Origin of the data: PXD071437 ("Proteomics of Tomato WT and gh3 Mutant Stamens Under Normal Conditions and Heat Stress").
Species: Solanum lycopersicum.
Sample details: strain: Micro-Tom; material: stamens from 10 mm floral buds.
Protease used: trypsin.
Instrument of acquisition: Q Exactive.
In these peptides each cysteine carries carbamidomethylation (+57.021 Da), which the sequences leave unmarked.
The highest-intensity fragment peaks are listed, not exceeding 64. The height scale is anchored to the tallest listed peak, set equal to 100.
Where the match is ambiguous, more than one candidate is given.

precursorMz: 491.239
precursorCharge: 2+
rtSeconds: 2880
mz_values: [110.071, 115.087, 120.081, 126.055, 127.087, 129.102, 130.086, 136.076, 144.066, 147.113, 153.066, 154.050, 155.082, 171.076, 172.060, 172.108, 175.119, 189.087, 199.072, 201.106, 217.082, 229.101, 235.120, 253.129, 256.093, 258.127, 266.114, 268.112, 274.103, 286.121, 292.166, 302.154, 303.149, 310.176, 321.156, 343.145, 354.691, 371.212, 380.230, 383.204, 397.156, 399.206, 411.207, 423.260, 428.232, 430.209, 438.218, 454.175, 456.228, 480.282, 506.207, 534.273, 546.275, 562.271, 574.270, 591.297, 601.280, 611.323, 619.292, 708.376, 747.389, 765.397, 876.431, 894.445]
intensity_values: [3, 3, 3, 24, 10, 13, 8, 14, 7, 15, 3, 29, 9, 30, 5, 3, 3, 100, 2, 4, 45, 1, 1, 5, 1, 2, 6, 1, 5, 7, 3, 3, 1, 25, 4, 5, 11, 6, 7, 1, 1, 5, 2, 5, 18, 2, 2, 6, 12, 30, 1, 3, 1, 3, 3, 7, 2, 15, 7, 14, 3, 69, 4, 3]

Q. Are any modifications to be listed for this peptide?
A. Modifications to report: none.

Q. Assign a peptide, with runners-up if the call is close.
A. {"SEGPMGLYK": 0.99}

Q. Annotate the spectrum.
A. 147.113 -> y1; 310.176 -> y2; 423.260 -> y3; 480.282 -> y4; 611.323 -> y5; 708.376 -> y6; 354.691 -> y6^2+; 765.397 -> y7; 383.204 -> y7^2+; 894.445 -> y8; 217.082 -> b2; 274.103 -> b3; 129.102 -> y1-H2O; 130.086 -> y1-NH3; 292.166 -> y2-H2O; 876.431 -> y8-H2O; 199.072 -> b2-H2O; 256.093 -> b3-H2O; 189.087 -> a2; 127.087 -> internal GP-CO; 155.082 -> internal GP; 201.106 -> internal PM-CO; 229.101 -> internal PM; 286.121 -> internal GPM; 302.154 -> internal MGL; 343.145 -> internal GPMG; 399.206 -> internal PMGL; 562.271 -> internal PMGLY; 136.076 -> imm(Y)

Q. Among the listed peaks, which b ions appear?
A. b2 and b3.